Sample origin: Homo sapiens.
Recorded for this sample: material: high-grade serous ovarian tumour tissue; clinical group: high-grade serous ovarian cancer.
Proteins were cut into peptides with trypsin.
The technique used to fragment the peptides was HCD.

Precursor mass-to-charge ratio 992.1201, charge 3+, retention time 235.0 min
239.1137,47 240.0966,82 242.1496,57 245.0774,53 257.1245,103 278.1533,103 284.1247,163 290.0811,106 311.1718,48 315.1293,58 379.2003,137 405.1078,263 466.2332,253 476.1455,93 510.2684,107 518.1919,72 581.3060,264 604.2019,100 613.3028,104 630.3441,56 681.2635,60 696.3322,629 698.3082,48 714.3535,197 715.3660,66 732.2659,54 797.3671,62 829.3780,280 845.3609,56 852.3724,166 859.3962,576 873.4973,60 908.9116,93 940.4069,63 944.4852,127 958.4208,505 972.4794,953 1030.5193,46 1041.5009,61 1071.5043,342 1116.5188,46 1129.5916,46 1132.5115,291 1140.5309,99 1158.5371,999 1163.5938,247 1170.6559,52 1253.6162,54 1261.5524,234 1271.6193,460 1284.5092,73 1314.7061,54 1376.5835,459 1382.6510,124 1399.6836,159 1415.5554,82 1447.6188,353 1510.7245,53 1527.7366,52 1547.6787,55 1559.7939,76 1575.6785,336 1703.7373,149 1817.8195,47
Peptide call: (pyro)-QRELADYLC(cam)EDAQQLSLEDTFSTMK
Certainty: 0.99
Other candidates: none
PTMs: cyclisation to pyroglutamate on the N-terminus and carbamidomethylation on C9
Error: +0.4 ppm
Matched intensity: 85%
Bond coverage: 20 of 24
Taxon: Homo sapiens
Observed mass: 2973.338 Da
Stretches of unproven order: Q1-L4, M24-K25
Assigned peaks: 278.1533 (y2+) | 379.2003 (y3+) | 466.2332 (y4+) | 613.3028 (y5+) | 714.3535 (y6+) | 829.3780 (y7+) | 958.4208 (y8+) | 1071.5043 (y9+) | 1158.5371 (y10+) | 1271.6193 (y11+) | 1399.6836 (y12+) | 1527.7366 (y13+) | 510.2684 (b4+) | 581.3060 (b5+) | 696.3322 (b6+) | 859.3962 (b7+) | 972.4794 (b8+) | 1132.5115 (b9+) | 1261.5524 (b10+) | 1376.5835 (b11+) | 1447.6188 (b12+) | 1575.6785 (b13+) | 1703.7373 (b14+) | 852.3724 (b14++) | 908.9116 (b15++) | 940.4069 (y8-H2O+) | 1140.5309 (y10-H2O+) | 1253.6162 (y11-H2O+) | 1382.6510 (y12-NH3+) | 1510.7245 (y13-NH3+) | 944.4852 (a8+) | 1547.6787 (a13+) | 242.1496 (internal QL) | 245.0774 (internal ED) | 257.1245 (internal QQ) | 290.0811 (internal C(cam)E) | 315.1293 (internal DAQ) | 405.1078 (internal C(cam)ED) | 476.1455 (internal C(cam)EDA) | 518.1919 (internal LC(cam)ED)